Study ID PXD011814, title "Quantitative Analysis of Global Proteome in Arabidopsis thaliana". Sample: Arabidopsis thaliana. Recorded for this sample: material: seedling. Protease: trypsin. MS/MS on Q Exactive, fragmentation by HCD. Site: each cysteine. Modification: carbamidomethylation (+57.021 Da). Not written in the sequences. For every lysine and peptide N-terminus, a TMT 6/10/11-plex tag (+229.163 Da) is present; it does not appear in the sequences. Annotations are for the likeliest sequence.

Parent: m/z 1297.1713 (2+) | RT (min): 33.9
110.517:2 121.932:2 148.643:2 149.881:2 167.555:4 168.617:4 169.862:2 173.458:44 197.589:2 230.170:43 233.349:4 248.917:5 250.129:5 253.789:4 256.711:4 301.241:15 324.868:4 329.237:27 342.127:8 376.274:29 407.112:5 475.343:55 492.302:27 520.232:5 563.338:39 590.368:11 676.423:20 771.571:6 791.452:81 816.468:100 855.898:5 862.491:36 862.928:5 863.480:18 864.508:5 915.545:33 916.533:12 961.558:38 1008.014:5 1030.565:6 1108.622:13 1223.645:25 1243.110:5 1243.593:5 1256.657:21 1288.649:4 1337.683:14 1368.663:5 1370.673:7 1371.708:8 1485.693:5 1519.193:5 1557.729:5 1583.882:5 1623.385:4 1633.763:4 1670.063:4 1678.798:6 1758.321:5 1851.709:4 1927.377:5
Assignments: 376.274 -> y1 | 475.343 -> y2 | 590.368 -> y3 | 816.468 -> y5 | 915.545 -> y6 | 1030.565 -> y7 | 1256.657 -> y9 | 1370.673 -> y10 | 329.237 -> b1 | 492.302 -> b2 | 563.338 -> b3 | 676.423 -> b4 | 791.452 -> b5 | 862.491 -> b6 | 961.558 -> b7 | 1108.622 -> b8 | 1223.645 -> b9 | 1337.683 -> b10 | 1678.798 -> b13 | 301.241 -> a1 | 1288.649 -> parent-NH3++ | 342.127 -> int. PED | 230.170 -> whole tag
Rank 1: VYALDAVFDNPEDVPEDVK
Estimated confidence: firm
Modifications: only the fixed ones; Elemental formula: C112[13C]8H183N23[15N]2O38; Monoisotopic mass: 2592.3365 Da; Share of listed intensity explained: 75%; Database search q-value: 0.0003